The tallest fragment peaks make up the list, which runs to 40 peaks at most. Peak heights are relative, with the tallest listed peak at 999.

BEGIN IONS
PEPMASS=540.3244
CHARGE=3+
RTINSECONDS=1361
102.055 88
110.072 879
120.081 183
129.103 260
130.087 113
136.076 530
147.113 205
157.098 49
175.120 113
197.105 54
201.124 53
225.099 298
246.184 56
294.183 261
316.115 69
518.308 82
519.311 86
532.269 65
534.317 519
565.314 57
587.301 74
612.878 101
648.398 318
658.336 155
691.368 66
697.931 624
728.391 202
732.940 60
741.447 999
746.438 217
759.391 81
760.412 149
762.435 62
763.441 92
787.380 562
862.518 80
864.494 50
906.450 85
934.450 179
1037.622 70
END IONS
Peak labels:
  175.120 y1 +R
  612.878 y11++
  648.398 y12++ +A
  697.931 y13++ +V
  741.447 y14++ +S
  225.099 b2 +HS
  565.314 b6
  1037.622 y9-NH3
  519.311 y9-NH3++
  732.940 y14-NH3++
  197.105 a2
  534.317 p-H2O+++
  102.055 immonium E
  110.072 immonium H
Leading candidate: HSVAGLPIRSELIAR
How sure: 90%
PTMs: none
Molecular formula: C71H123N23O20
Bond coverage: 6 of 14
Organism: Nitratidesulfovibrio vulgaris
Measured neutral mass: 1617.951 Da
Probable second peptide in the scan: RADMLAEFK (2+, m/z 540.78): y1 147.113, y2 294.183, b5 587.301, b6 658.336, b7 787.380, b8 934.450

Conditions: Species in the dataset: Nitratidesulfovibrio vulgaris str. Hildenborough and Methanococcus maripaludis S2. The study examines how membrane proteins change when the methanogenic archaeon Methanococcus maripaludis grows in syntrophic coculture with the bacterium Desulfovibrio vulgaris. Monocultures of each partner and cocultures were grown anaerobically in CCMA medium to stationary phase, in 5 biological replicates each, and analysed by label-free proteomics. Sample details: material: whole cells; medium: CCMA medium, anaerobic, 37 °C; time: stationary phase. Digest: trypsin. Instrument: Orbitrap Exploris 480; fragmentation: HCD.